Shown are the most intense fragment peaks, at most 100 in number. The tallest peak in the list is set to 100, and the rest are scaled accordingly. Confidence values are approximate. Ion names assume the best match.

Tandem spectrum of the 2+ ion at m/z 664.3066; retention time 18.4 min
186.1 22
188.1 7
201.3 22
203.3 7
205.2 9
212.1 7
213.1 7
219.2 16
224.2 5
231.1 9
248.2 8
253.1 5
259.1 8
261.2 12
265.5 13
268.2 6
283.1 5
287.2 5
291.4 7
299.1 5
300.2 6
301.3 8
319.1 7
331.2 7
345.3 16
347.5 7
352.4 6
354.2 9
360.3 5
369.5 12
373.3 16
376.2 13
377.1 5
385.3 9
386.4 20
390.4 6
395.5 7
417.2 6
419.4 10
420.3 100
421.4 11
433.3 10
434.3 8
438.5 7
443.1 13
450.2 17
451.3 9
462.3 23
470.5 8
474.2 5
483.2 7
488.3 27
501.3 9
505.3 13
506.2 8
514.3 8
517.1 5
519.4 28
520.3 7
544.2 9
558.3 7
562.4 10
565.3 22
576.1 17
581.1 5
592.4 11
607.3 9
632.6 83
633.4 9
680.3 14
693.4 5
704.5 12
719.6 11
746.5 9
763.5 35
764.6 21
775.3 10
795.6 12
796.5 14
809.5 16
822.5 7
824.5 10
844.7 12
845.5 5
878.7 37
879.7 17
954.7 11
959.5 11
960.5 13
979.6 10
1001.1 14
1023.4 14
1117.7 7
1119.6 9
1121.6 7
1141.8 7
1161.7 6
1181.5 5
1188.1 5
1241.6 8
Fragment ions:
y3 +M(+15.99)QR 450.2
y4 +D 565.3
y5 +D 680.3
y6 +E 809.5
b1 +(+304.21)-D 420.3
b2 +V 519.4
b4 +ED 763.5
b5 +D 878.7
y3-NH3 433.3
b2-H2O 501.3
b1 13C 421.4
b2 13C 520.3
b4 13C 764.6
b5 13C 879.7
Interpretation: (+304.21)-DVEDDM(+15.99)QR
Match confidence: highly likely, 95%
Elemental formula: C45[13C]7H86N15[15N]O22S | Calculated mass: 1326.6028 Da | Mass error: -3.2 ppm | Source protein: N-alpha-acetyltransferase 35, NatC auxiliary subunit (Naa35, Q6DKG0) | Position in protein: 199-206 | Precursor neutral mass: 1326.599 Da | Order not shown by the fragments: M6-R8

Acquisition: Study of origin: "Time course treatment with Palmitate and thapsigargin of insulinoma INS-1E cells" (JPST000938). This sample is of Rattus rattus origin. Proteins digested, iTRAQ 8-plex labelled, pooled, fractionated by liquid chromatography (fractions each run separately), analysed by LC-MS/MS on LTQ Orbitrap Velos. The sample: material: INS-1E insulinoma cells; strain: INS-1E. Digestion protease: trypsin. The instrument in this experiment was LTQ Orbitrap Velos; ions were fragmented by CID. Fragment masses are of low resolution, good to about 0.5 m/z.